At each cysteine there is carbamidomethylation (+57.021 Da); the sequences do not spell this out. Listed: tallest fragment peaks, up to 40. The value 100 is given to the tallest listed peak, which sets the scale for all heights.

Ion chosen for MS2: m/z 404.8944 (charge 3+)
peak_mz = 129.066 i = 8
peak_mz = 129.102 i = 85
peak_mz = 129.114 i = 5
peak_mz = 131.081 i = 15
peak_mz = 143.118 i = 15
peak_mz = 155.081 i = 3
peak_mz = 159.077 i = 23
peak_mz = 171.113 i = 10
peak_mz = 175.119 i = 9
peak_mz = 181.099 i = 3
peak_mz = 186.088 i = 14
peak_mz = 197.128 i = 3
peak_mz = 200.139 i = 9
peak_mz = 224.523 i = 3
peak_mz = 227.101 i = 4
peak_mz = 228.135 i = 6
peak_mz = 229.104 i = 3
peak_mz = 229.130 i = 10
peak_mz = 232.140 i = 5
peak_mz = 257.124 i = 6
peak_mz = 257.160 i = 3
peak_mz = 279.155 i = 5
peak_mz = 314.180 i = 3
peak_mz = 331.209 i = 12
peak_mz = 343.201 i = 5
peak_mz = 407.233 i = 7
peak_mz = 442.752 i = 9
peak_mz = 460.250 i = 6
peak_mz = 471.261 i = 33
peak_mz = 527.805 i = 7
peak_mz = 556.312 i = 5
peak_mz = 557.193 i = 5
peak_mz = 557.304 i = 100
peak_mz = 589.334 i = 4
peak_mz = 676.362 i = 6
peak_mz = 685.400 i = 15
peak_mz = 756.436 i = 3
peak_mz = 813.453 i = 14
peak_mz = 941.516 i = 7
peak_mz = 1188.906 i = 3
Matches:
  TGLGAGAKPEVGR, 99%
Modifications: none
Elemental formula: C51H89N17O17
Monoisotopic mass: 1211.6622 Da
Precursor error: -0.7 ppm
Matched intensity: 74%
Cleavages seen: 12 of 12
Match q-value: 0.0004
Protein match: Cell division protein FtsZ (ftsZ, Q1LIN1)
Taxon: Cupriavidus metallidurans
Order not shown by the fragments: none
Peak assignments: [(175.12, "y1 +R"), (232.14, "y2 +G"), (331.21, "y3 +V"), (460.25, "y4 +E"), (557.30, "y5 +P"), (279.16, "y5^2"), (685.40, "y6 +K"), (343.20, "y6^2"), (756.44, "y7 +A"), (813.45, "y8 +G"), (407.23, "y8^2"), (442.75, "y9^2 +A"), (941.52, "y10 +G"), (471.26, "y10^2"), (527.81, "y11^2 +L"), (556.31, "y12^2 +G"), (159.08, "b2 +TG"), (314.18, "y3-17"), (131.08, "a2"), (129.07, "internal-GA"), (143.12, "internal-GL-28"), (171.11, "internal-GL"), (186.09, "internal-GAG"), (200.14, "internal-AK"), (227.10, "internal-PE"), (228.14, "internal-GLG"), (257.12, "internal-GAGA"), (257.16, "internal-GAK"), (129.11, "imm(R)")]

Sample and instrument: The sample was prepared from Cupriavidus metallidurans CH34. Sample conditions: medium: Tris-buffered mineral salt medium with sodium gluconate. The digestion used trypsin. Spectra from Orbitrap Exploris 480, fragmentation method HCD.